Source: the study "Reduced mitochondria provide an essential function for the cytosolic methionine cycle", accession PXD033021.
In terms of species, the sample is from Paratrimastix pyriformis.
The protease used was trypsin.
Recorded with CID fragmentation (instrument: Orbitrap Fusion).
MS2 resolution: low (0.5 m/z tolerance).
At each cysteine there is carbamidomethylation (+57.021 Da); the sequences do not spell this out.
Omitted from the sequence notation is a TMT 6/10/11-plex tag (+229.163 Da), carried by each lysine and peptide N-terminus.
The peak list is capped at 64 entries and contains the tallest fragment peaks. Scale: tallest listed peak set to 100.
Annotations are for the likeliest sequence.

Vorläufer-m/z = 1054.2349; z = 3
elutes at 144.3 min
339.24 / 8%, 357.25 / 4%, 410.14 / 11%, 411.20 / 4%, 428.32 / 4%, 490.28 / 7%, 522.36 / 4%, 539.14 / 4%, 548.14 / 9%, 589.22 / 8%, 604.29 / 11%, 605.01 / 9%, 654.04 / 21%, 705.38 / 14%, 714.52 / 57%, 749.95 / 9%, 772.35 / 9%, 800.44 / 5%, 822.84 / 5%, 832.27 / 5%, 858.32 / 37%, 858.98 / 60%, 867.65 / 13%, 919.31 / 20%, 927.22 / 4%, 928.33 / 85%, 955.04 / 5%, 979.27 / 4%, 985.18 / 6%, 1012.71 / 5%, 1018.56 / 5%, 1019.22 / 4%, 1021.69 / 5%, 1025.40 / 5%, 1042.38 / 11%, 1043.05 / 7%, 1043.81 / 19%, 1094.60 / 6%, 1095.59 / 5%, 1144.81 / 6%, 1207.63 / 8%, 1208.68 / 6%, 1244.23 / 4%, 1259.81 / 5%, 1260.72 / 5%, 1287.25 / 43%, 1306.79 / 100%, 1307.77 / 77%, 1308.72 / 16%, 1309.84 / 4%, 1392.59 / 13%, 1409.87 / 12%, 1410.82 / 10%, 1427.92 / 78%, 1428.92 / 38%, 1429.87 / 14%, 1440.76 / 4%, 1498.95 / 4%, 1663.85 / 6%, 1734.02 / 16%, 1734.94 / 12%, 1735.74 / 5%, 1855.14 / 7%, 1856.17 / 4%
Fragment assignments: b2+ = 490.28, y8++ = 522.36, b7++ = 548.14, y6+ = 589.22, b9++ = 654.04, y12++ = 714.52, y13++ = 749.95, y14++ = 800.44, b13++ = 832.27, b14++ = 867.65, y17-H2O++ = 919.31, y17++ = 928.33, y8+ = 1043.81, b7+ = 1094.60, y9+ = 1144.81, b8+ = 1207.63, b8+ isotope = 1208.68, y10+ = 1259.81, y10+ isotope = 1260.72, b9+ = 1306.79, b9+ isotope = 1307.77, y12-H2O+ = 1409.87, y12-H2O+ isotope = 1410.82, y12+ = 1427.92, y12+ isotope = 1428.92, y13+ = 1498.95, b14+ = 1734.02, b14+ isotope = 1734.94, y17+ = 1855.14, y17+ isotope = 1856.17
Proposed sequence: FIM[Oxidation]DNLDLVPSATAPADTPKPLSTTA (firm, 99%)
Modifications: oxidation on M3
Formula: C135[13C]8H232N30[15N]2O45S
Precursor mass error: +1.6 ppm
Matched intensity: 65%
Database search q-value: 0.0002
Source protein: Dipeptidyl aminopeptidase B (PAPYR_5203, A0ABQ8UI67)
Position in protein: 792-817
Species: Paratrimastix pyriformis
Neutral mass: 3159.683 Da